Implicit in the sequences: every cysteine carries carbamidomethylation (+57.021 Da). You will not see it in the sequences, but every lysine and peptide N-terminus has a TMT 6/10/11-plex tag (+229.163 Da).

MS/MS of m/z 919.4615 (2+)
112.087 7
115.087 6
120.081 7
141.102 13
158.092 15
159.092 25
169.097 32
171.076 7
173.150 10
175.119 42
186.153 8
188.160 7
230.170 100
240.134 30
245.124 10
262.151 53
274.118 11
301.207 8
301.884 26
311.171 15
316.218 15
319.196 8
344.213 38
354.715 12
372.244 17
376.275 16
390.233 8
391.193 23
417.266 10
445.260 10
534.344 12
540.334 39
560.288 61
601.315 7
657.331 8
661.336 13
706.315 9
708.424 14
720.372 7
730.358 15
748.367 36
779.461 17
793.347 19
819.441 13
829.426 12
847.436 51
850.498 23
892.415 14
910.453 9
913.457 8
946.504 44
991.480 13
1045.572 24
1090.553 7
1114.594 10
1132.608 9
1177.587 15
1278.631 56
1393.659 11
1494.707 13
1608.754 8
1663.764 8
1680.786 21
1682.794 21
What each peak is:
m/z 230.17: whole tag
m/z 560.29: b3
m/z 1278.63: y11
m/z 262.15: y2
m/z 847.44: b6
m/z 946.50: b7
m/z 175.12: y1
m/z 344.21: b1
m/z 748.37: b5
m/z 159.09: imm(W)
m/z 1045.57: b8
m/z 391.19: y3
m/z 793.35: y6
m/z 316.22: a1
m/z 158.09: y1-NH3
m/z 730.36: b5-H2O
m/z 1177.59: y10
m/z 892.42: y7
m/z 991.48: y8
m/z 819.44: a6
m/z 1494.71: y13
m/z 661.34: b4
m/z 829.43: b6-H2O
m/z 274.12: int SW
m/z 1393.66: y12
m/z 245.12: y2-NH3
m/z 417.27: a2
m/z 1114.59: b9-H2O
m/z 445.26: b2
m/z 910.45: precursor-H2O++
m/z 1132.61: b9
m/z 706.32: y5
m/z 720.37: a5
m/z 1090.55: y9
m/z 112.09: imm(R-NH3)
Proposed peptide: NTDTSVVVSWEESR (prob. 99%)
Calculated mass: 1836.9057 Da
Precursor mass error: +1.5 ppm
Bond coverage: 12 of 13
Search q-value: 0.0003
Protein match: Myomesin-1 (Myom1, Q62234)
Organism: Mus musculus
Observed mass: 1836.908 Da

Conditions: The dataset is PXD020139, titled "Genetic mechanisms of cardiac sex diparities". Species sampled: Mus musculus. Sample details: material: heart; mixed conditions: sexes and strains or genotypes in one TMT set; fraction: 3. Proteolysis was carried out with trypsin. Spectra were acquired by HCD fragmentation; the instrument was Q Exactive HF.